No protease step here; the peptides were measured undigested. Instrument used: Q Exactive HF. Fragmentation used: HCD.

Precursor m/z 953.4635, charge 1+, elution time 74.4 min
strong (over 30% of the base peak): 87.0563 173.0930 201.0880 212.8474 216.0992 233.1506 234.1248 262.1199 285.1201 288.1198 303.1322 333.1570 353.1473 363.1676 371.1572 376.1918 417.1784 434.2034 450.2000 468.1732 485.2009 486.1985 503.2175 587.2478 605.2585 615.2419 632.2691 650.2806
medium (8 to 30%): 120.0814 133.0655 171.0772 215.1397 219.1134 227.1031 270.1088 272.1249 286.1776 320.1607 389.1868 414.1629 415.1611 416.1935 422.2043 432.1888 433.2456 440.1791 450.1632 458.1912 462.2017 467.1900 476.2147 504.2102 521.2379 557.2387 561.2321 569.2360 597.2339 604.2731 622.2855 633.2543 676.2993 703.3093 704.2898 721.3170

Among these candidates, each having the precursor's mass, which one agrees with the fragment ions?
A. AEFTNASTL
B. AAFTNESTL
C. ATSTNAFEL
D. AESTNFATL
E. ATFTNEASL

D: AESTNFATL.

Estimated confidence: very high, 99%
Peak annotations:
y2 233.1506
b2 201.0880
b3 288.1198
b6 650.2806
b7 721.3170
y2-H2O 215.1397
y3-H2O 286.1776
y4-H2O 433.2456
b4-H2O 371.1572
b5-H2O 485.2009
b6-H2O 632.2691
b6-NH3 633.2543
b7-H2O 703.3093
b7-NH3 704.2898
a2 173.0930
a6 622.2855
internal STN-H2O 285.1201
internal STN 303.1322
internal FAT 320.1607
internal NFA 333.1570
internal TNF 363.1676
internal TNFA 434.2034
internal STNF 450.2000
N immonium 87.0563
F immonium 120.0814